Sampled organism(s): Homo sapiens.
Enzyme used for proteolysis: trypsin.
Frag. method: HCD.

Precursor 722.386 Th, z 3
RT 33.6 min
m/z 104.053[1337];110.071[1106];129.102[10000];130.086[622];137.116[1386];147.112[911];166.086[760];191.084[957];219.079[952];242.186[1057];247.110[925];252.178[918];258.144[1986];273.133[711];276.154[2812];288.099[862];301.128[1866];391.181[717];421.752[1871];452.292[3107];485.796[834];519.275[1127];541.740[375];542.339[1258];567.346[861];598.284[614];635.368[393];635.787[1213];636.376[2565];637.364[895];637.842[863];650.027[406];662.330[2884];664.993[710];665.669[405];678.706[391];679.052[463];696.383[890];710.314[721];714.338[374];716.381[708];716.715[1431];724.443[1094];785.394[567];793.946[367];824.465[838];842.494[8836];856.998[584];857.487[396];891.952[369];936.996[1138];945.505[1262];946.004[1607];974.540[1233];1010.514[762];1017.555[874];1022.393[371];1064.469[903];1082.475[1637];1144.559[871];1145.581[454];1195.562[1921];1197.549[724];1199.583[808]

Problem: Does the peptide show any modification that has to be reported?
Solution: No modifications to list.

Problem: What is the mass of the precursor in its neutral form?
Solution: By the relation M = (m/z − 1.00728) × 3, M is 2164.136 Da.

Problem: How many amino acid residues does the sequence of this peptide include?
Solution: Number of residues: 18.

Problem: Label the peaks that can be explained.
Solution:
- 129.102: y1-18
- 842.494: y7
- 662.330: b11^2+
- 276.154: y2
- 258.144: y2-18
- 1195.562: b10
- 421.752: y7^2+
- 1082.475: b9
- 946.004: b16^2+ iso1
- 716.715: precursor-17^3+
- 104.053: immonium M
- 945.505: b16^2+
- 542.339: y9^2+
- 936.996: b16-17^2+
- 519.275: y4
- 242.186: internal IK
- 191.084: a2
- 219.079: b2
- 147.112: y1
- 1064.469: b9-18
- 1017.555: y17^2+
- 288.099: b3-18
- 567.346: internal PIIKD
- 485.796: y8^2+
- 710.314: b6
- 391.181: y3
- 716.381: precursor-18^3+
- 130.086: y1-17
- 598.284: b10^2+
- 856.998: y14^2+
- 678.706: y17^3+
- 541.740: b9^2+

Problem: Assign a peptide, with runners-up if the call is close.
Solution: MSSFKEEKDIKPIIKDEK 99%